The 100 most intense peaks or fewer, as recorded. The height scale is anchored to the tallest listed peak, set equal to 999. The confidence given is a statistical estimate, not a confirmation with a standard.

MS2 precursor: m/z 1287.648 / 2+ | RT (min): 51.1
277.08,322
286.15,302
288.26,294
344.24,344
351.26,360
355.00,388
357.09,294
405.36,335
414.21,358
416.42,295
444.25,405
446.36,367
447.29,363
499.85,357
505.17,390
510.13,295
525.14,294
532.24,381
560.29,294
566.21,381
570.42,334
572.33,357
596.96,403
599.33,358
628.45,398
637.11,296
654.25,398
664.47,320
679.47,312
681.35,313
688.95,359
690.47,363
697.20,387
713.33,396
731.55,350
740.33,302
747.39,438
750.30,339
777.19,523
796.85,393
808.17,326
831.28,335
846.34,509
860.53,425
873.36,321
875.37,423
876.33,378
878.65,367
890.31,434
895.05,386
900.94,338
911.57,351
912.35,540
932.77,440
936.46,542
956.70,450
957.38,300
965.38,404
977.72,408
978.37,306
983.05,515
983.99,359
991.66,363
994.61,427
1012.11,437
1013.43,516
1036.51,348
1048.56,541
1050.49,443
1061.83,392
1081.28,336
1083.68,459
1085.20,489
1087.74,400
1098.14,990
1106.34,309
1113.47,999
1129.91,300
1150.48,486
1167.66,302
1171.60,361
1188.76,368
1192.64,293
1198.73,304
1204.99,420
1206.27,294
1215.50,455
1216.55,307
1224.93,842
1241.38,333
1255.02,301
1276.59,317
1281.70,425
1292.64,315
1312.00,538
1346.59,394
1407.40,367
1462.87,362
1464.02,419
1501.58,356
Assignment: EFLDISGNHVGVNINSMTSLVAEK (almost certain)
Mods: none
Monoisotopic mass: 2573.2796 Da
Intensity explained: 9%
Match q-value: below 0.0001
Order taken from the database: E1-F2, L3-D4, I5-H9, G11-N13, I14-N15, T18-L20, V21-K24
Peak assignments: 446.36 is y4 | 747.39 is y7 | 878.65 is y8 | 965.38 is y9 | 1192.64 is y11 | 1462.87 is y14 | 277.08 is b2 | 505.17 is b4 | 1013.43 is b9

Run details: The sample derives from Arabidopsis thaliana. The study asks how CLE45 peptide signalling through the receptor kinase BAM3 regulates its downstream effector MAKR5 in Arabidopsis vascular development. MAKR5-GFP was immunoprecipitated from wild-type or bam3-2 backgrounds after mock or CLE45 treatment in three experiments (roots, seedlings, VISUAL-assay cotyledons). Interactors and MAKR5 phosphorylation were analysed by LC-MS/MS. Recorded for this sample: treatment: CLE45 peptide; material: roots; dose: 20 nM; time: 3 h treatment; extract: anti-GFP immunoprecipitate, gel lane 15-250 kDa. enzyme=trypsin. The instrument in this experiment was Orbitrap Fusion. MS2 resolution: low (0.5 m/z tolerance).